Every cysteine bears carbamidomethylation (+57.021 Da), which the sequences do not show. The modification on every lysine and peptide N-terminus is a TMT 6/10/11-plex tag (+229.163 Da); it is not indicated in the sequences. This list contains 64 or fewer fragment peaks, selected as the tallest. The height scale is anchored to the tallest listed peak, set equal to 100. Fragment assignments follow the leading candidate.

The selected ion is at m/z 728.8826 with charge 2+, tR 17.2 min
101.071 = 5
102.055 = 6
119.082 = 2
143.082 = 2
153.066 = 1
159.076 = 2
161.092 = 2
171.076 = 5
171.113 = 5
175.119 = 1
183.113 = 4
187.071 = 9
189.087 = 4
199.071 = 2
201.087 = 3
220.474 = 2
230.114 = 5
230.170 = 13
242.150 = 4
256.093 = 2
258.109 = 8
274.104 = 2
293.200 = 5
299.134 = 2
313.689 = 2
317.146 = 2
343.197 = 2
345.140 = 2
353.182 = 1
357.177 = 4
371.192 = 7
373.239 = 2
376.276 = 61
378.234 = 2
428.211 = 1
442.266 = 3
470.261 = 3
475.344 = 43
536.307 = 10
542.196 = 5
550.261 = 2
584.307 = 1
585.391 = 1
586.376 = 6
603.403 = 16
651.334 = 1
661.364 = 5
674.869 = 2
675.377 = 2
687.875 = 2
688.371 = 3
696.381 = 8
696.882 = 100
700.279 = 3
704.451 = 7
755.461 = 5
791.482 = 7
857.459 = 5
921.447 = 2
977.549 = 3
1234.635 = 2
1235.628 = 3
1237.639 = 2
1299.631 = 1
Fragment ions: y1+ 376.276, y2+ 536.307, y3+ 651.334, b6+ 921.447, b6-CH4SO+ 857.459, precursor-CH4SO++ 696.882, tag ion 230.170
Shortlist:
* M[Oxidation]NTTLDCK [90%]
Elemental formula: C54[13C]8H107N13[15N]2O20S2
Error: +2.7 ppm
Share of listed intensity explained: 44%
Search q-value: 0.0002
Source protein: Sulfurtransferase-like selenium metabolism protein YedF (yedF, A0ABX6NBY2)
Protein's organism: Oceanidesulfovibrio marinus
Residues whose order the peaks leave open: M1-L5

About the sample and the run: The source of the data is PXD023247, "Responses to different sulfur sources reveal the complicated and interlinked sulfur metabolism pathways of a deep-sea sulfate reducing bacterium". Biological source: Oceanidesulfovibrio marinus. Conditions of this sample: run type: fraction series; strain: CS1; material: cells. The proteins had been digested by trypsin. Instrument and fragmentation method: Q Exactive Plus, HCD.